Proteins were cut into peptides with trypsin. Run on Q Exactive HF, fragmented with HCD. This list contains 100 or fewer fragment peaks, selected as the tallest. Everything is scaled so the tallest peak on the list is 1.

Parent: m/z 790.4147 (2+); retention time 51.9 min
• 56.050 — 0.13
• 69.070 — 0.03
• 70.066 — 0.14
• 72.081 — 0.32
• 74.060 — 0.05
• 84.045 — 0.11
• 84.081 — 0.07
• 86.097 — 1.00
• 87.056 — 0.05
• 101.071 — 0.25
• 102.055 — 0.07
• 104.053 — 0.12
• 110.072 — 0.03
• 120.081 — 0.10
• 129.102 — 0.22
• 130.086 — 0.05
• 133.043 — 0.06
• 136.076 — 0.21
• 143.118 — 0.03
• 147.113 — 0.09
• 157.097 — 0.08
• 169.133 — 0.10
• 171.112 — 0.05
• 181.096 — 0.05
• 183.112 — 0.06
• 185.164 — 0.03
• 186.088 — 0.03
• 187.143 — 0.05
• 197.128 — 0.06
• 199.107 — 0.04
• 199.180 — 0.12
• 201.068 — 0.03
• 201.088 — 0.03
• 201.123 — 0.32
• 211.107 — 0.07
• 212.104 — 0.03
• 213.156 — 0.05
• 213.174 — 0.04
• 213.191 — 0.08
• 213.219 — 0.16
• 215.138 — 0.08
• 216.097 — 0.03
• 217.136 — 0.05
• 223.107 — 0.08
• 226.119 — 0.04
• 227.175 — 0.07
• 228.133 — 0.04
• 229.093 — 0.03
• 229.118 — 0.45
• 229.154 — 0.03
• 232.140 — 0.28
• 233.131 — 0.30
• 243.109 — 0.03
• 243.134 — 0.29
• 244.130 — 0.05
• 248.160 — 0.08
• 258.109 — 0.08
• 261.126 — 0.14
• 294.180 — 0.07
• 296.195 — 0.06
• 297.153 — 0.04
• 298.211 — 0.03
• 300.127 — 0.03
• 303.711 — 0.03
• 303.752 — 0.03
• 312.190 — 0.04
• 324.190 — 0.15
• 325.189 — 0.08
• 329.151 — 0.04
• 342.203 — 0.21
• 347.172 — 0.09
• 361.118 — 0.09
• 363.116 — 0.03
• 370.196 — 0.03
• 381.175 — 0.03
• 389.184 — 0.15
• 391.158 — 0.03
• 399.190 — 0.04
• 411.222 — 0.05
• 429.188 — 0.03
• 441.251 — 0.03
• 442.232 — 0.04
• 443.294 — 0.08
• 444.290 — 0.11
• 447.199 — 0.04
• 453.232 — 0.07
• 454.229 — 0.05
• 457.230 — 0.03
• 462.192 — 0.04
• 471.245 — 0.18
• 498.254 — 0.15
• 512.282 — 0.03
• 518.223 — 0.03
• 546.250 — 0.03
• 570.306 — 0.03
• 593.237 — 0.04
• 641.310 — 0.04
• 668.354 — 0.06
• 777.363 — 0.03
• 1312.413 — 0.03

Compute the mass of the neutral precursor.
1578.815 Da, which is the difference m/z − 1.00728 multiplied by 2.

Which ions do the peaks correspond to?
72.081 Imm-V
74.060 Imm-T
84.045 Imm-E-H2O
84.081 Imm-K-NH3
86.097 Imm-L/I
102.055 a(1)
129.102 y(1)-H2O
130.086 y(1)-NH3
136.076 Imm-Y
147.113 y(1)
201.123 a(2)
211.107 b(2)-H2O
228.133 internal VAG
229.118 b(2)
248.160 y(2)
324.190 b(3)-H2O
342.203 b(3)
411.222 y(3)
453.232 b(4)-H2O
471.245 b(4)
498.254 y(4)
570.306 b(5)
668.354 y(6)

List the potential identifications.
EVIEVAGVDGISYTK
Chance of being right: 99%